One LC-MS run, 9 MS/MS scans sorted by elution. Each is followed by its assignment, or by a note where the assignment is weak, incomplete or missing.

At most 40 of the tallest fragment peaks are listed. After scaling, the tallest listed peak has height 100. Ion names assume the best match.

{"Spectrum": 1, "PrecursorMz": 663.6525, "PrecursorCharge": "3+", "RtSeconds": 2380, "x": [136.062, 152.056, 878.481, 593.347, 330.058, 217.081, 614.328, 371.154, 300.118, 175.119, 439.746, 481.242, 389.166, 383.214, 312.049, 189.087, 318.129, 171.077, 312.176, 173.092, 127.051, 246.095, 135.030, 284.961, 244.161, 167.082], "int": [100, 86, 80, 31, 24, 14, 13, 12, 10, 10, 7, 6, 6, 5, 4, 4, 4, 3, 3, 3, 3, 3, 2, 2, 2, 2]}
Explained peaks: y1 +R at 175.119, y2 +H at 312.176, y3 +A at 383.214, y5 +PI at 593.347, y8 +PST at 878.481, y8(2+) at 439.746, b2 +TD at 217.081, b3 +T at 318.129, b4 +A at 389.166, b3-H2O at 300.118, b4-H2O at 371.154, a2 at 189.087, internal TA at 173.092
Match: TDTAVQATGS[Phospho]VPSTPIAHR [50%] or TDTAVQAT[Phospho]GSVPSTPIAHR [40%]
Protein match: Nuclear distribution protein nudE homolog 1 (NDE1, Q9NXR1) | Protein positions: 202-220

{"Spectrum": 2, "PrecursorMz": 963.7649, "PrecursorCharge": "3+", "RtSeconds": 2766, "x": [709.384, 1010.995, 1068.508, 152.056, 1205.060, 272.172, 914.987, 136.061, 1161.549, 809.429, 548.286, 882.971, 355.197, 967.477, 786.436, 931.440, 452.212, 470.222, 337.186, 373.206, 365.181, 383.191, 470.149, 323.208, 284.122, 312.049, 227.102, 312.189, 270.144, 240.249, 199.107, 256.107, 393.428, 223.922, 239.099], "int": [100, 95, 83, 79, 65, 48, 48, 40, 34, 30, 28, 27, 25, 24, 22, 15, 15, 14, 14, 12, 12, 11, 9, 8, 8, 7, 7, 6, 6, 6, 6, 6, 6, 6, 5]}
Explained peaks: y2 +PR at 272.172, b3 +[Gln->pyro-Glu]-QAT at 284.122, b4 +V at 383.191, b5 +S at 470.222, y10-H3PO4(2+) at 548.286, y13-H3PO4(2+) at 709.384, y15-H3PO4(2+) at 809.429, y19-H3PO4(2+) at 967.477, y20-H3PO4(2+) at 1010.995, y21-H3PO4(2+) at 1068.508, y22-H3PO4(2+) at 1161.549, y23-H3PO4(2+) at 1205.060, b4-H2O at 365.181, b5-H2O at 452.212, a4 at 355.197, internal PPK at 323.208
Match: [Gln->pyro-Glu]-QATVSWDSGGSDEAPPKPSRPGYPS[Phospho]PR [85%] or [Gln->pyro-Glu]-QATVSWDSGGSDEAPPKPS[Phospho]RPGYPSPR [5%]
Calculated monoisotopic mass: 2888.2767 Da | Bonds covered: 4 of 26 | Protein match: Focal adhesion kinase 1 (PTK2, Q05397) | Protein positions: 698-724 | Order not fixed by the main ion series: Q1-T3, W6-S25, P26-R27

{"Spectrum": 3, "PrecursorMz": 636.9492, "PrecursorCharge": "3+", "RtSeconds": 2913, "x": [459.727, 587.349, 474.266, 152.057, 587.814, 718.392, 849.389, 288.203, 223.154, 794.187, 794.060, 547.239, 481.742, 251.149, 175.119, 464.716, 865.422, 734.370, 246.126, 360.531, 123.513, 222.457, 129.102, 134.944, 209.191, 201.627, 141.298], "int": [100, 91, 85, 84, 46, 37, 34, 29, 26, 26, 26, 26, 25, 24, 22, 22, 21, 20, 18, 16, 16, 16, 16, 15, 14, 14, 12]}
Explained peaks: y1 +R at 175.119, y2 +L at 288.203, y4 +GE at 474.266, y5 +I at 587.349, y6 +M at 718.392, y7 +M[Oxidation] at 865.422, y8(2+) +P at 481.742, b2 +HL at 251.149, b8-H3PO4 at 849.389, b10-H3PO4(2+) at 547.239, a2 at 223.154
Match: HLQQGSES[Phospho]PM[Oxidation]MIGELR [55%] or HLQQGS[Phospho]ESPM[Oxidation]MIGELR [45%]
Protein match: Ubiquitin carboxyl-terminal hydrolase 24 (USP24, Q9UPU5) | Protein positions: 2597-2612

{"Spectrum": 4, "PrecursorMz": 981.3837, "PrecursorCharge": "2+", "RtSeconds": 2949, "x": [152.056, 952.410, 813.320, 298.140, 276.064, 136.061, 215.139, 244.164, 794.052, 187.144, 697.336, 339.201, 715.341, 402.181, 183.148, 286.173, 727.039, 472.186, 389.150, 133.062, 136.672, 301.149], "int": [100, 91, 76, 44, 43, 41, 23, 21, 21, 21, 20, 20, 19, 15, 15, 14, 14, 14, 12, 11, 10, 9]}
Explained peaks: y2 +PK at 244.164, y7 at 813.320, b2 +DC[Carbamidomethyl] at 276.064, b3 +L at 389.150, y7-H3PO4 at 715.341, internal LC[Carbamidomethyl]Q at 402.181
Match: DC[Carbamidomethyl]LC[Carbamidomethyl]QLC[Carbamidomethyl]AQPMSSS[Phospho]PK [55%] or DC[Carbamidomethyl]LC[Carbamidomethyl]QLC[Carbamidomethyl]AQPMSS[Phospho]SPK [15%] or DC[Carbamidomethyl]LC[Carbamidomethyl]QLC[Carbamidomethyl]AQPMS[Phospho]SSPK [15%]
Protein match: Actin-binding LIM protein 1 (ABLIM1, O14639) | Protein positions: 203-218

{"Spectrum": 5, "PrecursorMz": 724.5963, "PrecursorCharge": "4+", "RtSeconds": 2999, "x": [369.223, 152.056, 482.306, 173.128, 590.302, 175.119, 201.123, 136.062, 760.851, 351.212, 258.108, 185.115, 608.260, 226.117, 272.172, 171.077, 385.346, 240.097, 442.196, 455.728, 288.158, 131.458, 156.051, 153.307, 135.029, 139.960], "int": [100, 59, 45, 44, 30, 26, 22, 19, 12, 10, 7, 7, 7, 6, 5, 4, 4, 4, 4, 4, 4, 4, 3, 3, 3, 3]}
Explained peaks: y1 +R at 175.119, y2 +P at 272.172, y3 +P at 369.223, y3(2+) at 185.115, y4 +I at 482.306, b2 +TV at 201.123, b3 +S at 288.158, y3-H2O at 351.212, a2 at 173.128
Match: TVSS[Phospho]PPTS[Phospho]PRPGSAATVSASTSNIIPPR [10%] or TVSS[Phospho]PPTSPRPGSAATVSASTS[Phospho]NIIPPR [5%] or TVSS[Phospho]PPTSPRPGSAATVSAS[Phospho]TSNIIPPR [5%] or TVSS[Phospho]PPTSPRPGSAATVS[Phospho]ASTSNIIPPR [5%] or anything else [75%]

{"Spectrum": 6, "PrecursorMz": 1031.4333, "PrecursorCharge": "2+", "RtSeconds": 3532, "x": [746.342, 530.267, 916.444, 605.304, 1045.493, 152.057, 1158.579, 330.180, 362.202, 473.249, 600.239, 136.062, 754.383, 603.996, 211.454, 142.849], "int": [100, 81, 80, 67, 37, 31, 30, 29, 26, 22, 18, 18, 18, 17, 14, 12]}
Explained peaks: y4 at 473.249, y5 +G at 530.267, y7 +SE at 746.342, y9 +GI at 916.444, y10 +E at 1045.493, y11 +L at 1158.579, b3-H2O at 330.180
Match: FSLC[Carbamidomethyl]S[Phospho]DNLEGISEGPSNR [60%] or FS[Phospho]LC[Carbamidomethyl]SDNLEGISEGPSNR [30%]
Protein match: GTPase-activating protein and VPS9 domain-containing protein 1 (GAPVD1, Q14C86) | Protein positions: 565-582

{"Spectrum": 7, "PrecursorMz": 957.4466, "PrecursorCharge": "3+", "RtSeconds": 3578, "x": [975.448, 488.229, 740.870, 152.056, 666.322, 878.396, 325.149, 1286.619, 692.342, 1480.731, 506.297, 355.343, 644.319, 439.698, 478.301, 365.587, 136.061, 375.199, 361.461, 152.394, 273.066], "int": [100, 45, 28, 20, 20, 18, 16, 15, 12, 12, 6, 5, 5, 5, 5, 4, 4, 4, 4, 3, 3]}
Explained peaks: y6 at 666.322, y8 +PD at 878.396, y8(2+) at 439.698, y9 +P at 975.448, y9(2+) at 488.229, y12 +PTI at 1286.619, y13(2+) +P at 692.342, y14 +P at 1480.731, y14(2+) at 740.870, y6-NH3(2+) at 325.149, internal PPPTI at 506.297
Match: AGSNEDPILAPSGT[Phospho]PPPTIPPDETFGGR [20%] or AGS[Phospho]NEDPILAPSGTPPPTIPPDETFGGR [20%] or AGSNEDPILAPS[Phospho]GTPPPTIPPDETFGGR [15%] or anything else [45%]

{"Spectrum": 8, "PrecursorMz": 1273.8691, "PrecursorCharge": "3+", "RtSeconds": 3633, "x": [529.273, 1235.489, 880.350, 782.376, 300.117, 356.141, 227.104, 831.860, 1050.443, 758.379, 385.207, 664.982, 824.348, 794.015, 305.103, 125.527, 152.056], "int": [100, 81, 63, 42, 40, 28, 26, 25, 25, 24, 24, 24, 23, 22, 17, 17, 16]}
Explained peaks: y4 at 529.273, y7 +PSS[Phospho] at 880.350, y10 +PEE at 1235.489, y14(2+) at 824.348, y7-H3PO4 at 782.376, internal PE at 227.104, internal PSD at 300.117
Match: ESQPS[Phospho]PPAQEAGYSTLAQSYPSDLPEEPSS[Phospho]PQER [30%] or ES[Phospho]QPSPPAQEAGYSTLAQSYPSDLPEEPSS[Phospho]PQER [5%] or ESQPSPPAQEAGYSTLAQS[Phospho]YPSDLPEEPSS[Phospho]PQER [5%] or ESQPS[Phospho]PPAQEAGYSTLAQSYPSDLPEEPS[Phospho]SPQER [5%] or anything else [55%]

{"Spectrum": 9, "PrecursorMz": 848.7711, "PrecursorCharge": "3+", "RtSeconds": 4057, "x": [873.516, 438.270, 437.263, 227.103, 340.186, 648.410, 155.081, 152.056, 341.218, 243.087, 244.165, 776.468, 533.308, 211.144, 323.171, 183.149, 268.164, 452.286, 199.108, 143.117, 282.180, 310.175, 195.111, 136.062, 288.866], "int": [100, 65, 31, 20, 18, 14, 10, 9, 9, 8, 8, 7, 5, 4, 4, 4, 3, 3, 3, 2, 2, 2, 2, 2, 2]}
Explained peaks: y2 +PK at 244.165, y3 +P at 341.218, y4 +P at 438.270, y6 +PL at 648.410, y8 +GA at 776.468, y9 +P at 873.516, y9(2+) at 437.263, b3 +GIP at 268.164, b5 +LA at 452.286, a2 at 143.117, internal PG at 155.081, internal IP-CO at 183.149, internal PP at 195.111, internal PE-CO at 199.108, internal IP at 211.144, internal PE at 227.103, internal PLA at 282.180, internal PGAP at 323.171, internal PEL at 340.186, internal PGAPLP at 533.308
Match: GIPLATGDTS[Phospho]PEPELLPGAPLPPPK [70%] or GIPLATGDT[Phospho]SPEPELLPGAPLPPPK [10%] or GIPLAT[Phospho]GDTSPEPELLPGAPLPPPK [10%]
Protein match: Eukaryotic translation initiation factor 3 subunit G (EIF3G, O75821) | Protein positions: 33-57

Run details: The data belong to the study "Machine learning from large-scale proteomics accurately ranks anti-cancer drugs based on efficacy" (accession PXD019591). Origin (species): Homo sapiens. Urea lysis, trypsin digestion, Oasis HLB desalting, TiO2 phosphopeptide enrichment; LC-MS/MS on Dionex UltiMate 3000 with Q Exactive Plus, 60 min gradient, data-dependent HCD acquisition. Conditions of this sample: material: cancer cell line. The protease used was trypsin. Acquisition was done on Q Exactive Plus.